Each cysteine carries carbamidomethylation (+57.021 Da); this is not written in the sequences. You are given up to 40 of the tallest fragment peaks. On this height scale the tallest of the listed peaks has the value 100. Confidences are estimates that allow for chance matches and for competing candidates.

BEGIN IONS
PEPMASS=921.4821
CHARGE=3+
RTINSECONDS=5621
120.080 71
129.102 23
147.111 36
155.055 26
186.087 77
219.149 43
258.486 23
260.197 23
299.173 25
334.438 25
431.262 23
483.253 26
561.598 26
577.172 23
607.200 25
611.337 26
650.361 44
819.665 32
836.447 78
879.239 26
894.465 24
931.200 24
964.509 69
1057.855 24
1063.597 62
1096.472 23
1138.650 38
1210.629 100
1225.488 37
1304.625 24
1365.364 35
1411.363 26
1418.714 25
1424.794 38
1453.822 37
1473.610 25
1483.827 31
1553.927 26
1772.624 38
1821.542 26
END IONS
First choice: GQLNSLKPSNVTVDVFVQWFQDLK [0.90]
PTMs: none
Chemical formula: C127H196N32O37
Mass error: -7.0 ppm
Explained intensity: 30%
Cleavages seen: 6 of 23
Interpreted peaks: 120.08 immonium F, 129.10 y(1)-H2O, 147.11 y(1), 186.09 b(2), 260.20 y(2), 299.17 b(3), 611.34 b(12)-H2O^2, 650.36 y(5), 1210.63 y(9)

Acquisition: The sample is from Homo sapiens. Proteins were subjected to digestion with trypsin. Fragmentation was carried out by HCD.